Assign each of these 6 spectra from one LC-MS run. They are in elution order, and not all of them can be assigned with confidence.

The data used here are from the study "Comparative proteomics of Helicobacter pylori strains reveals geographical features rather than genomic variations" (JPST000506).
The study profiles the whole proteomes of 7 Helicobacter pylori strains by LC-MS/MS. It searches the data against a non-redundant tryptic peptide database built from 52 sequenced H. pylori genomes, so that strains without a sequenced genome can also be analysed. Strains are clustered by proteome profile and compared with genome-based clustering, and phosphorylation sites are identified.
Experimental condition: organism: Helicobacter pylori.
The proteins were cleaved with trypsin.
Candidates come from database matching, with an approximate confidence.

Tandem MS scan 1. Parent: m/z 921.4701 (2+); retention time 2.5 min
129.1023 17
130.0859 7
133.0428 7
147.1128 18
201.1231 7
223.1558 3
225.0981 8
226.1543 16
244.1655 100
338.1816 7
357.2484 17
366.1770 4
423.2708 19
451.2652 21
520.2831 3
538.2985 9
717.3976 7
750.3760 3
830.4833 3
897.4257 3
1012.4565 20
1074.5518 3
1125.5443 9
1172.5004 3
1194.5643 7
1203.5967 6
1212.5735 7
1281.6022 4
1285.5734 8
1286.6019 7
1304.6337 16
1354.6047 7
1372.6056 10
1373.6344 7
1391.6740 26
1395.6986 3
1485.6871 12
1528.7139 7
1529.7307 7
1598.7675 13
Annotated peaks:
mz,ion
147.1128,y1 +K
244.1655,y2 +P
357.2484,y3 +L
717.3976,y6 +SC(+57.02)I
830.4833,y7 +I
1074.5518,y9 +ED
1203.5967,y10 +E
1304.6337,y11 +T
1391.6740,y12 +S
1528.7139,y13 +H
201.1231,b2 +IS
451.2652,b4 +IH
538.2985,b5 +S
897.4257,b8 +TEE
1012.4565,b9 +D
1125.5443,b10 +I
1212.5735,b11 +S
1372.6056,b12 +C(+57.02)
1485.6871,b13 +I
1598.7675,b14 +L
129.1023,y1-H2O
130.0859,y1-NH3
226.1543,y2-H2O
520.2831,b5-H2O
750.3760,b7-H2O
1194.5643,b11-H2O
1354.6047,b12-H2O
423.2708,a4
225.0981,HS internal
338.1816,SIH internal
133.0428,imm C(cam)
Assignment: ISIHSTEEDISC(+57.02)ILPK
Posterior probability: 0.99

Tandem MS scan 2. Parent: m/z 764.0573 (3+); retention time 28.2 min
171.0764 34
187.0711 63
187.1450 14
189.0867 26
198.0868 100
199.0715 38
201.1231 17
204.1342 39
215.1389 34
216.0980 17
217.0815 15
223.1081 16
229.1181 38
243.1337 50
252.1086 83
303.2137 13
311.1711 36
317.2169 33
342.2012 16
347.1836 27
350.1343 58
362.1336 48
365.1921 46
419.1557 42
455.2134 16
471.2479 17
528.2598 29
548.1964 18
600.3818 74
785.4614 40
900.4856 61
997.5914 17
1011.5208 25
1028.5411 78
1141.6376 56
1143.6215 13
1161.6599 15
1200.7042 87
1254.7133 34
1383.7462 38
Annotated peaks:
mz,ion
303.2137,y2 +RK
600.3818,y5 +PSI
785.4614,y7 +NA
900.4856,y8 +D
1028.5411,y9 +Q
1141.6376,y10 +L
1254.7133,y11 +I
1383.7462,y12 +E
217.0815,b2 +ES
1011.5208,y9-NH3
199.0715,b2-H2O
362.1336,b3-H2O
419.1557,b4-H2O
548.1964,b5-H2O
189.0867,a2
342.2012,LEV internal
350.1343,YGE internal
471.2479,ELEV internal
Assignment: ESYGELEVEILQDNAPSIRK
Posterior probability: 0.90

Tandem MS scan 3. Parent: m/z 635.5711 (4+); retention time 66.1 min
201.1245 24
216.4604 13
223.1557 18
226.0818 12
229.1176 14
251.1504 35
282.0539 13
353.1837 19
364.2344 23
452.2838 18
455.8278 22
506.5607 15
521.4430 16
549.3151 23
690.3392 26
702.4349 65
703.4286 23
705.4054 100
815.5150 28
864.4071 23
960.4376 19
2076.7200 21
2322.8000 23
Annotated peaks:
mz,ion
960.4376,y7
251.1504,b2 +LH
364.2344,b3 +I
702.4349,b7
815.5150,b8 +I
223.1557,a2
452.2838,PIAGI internal
Assignment: LHIPIAGIVENMGSFVC(+57.02)EHC(+57.02)KK
Posterior probability: 0.60

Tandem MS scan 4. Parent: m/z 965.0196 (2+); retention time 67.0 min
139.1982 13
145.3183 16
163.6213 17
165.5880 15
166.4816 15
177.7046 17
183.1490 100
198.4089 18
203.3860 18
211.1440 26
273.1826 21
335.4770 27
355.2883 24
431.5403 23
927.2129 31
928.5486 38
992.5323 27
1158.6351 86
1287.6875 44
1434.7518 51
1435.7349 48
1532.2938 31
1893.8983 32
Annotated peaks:
mz,ion
928.5486,y8
1158.6351,y10 +TE
1287.6875,y11 +E
1434.7518,y12 +F
Assignment: GLNPIFETELLNAQEIK
Posterior probability: 0.90

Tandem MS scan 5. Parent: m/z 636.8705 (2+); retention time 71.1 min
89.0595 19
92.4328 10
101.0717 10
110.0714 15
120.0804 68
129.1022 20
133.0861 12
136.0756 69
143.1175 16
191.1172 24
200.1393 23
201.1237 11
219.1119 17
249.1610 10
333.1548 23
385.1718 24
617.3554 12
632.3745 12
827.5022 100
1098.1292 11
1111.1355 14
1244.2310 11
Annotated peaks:
mz,ion
617.3554,y5
827.5022,y7 +PL
219.1119,b2 +AF
333.1548,b3 +N
191.1172,a2
201.1237,LS internal
120.0804,imm F
Assignment: AFNLPLSLIER
Posterior probability: 0.90

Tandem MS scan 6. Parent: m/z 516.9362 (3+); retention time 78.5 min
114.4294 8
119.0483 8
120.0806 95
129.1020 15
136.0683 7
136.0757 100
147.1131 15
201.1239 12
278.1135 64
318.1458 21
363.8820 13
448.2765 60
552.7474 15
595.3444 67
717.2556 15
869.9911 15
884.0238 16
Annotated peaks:
mz,ion
147.1131,y1 +K
448.2765,y4 +STL
595.3444,y5 +F
278.1135,b2 +YN
129.1020,y1-H2O
120.0806,imm F
136.0757,imm Y
Assignment: YNLTYADLFSTLK
Posterior probability: 0.90